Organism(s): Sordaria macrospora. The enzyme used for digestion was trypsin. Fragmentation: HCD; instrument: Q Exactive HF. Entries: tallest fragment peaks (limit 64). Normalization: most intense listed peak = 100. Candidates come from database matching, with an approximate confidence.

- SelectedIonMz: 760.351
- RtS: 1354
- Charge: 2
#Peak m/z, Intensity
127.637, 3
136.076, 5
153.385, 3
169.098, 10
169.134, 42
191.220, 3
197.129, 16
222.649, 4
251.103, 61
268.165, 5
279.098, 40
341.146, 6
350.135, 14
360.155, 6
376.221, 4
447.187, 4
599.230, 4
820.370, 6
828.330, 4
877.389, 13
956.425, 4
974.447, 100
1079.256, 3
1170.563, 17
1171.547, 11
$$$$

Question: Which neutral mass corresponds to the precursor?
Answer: Mass (neutral) 1518.687 Da, computed as (m/z − 1.00728) × 2.

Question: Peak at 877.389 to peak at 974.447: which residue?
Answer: Difference 97.058, in line with proline (P) (residue mass 97.053).

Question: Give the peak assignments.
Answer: immonium Y = 136.076 | int. AP = 169.098 | int. PV-CO = 169.134 | int. PV = 197.129 | a2 = 251.103 | int. APV = 268.165 | b2 = 279.098 | int. PGGE = 341.146 | b3 = 350.135 | y4 = 376.221 | b4 = 447.187 | int. PGGEEE = 599.230 | y8 = 820.370 | y9 = 877.389 | y10-H2O = 956.425 | y10 = 974.447 | y12 = 1170.563

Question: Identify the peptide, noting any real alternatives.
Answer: DYAPVPGGEEEGTAK
Reliability: 0.99
Other possibilities: none close

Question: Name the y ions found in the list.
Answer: y4, y8, y9, y10 and y12.

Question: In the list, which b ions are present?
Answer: b2, b3 and b4.

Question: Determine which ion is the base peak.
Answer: What appears at m/z 974.447 is y10, namely the last 10 residues (PGGEEEGTAK), charge 1+.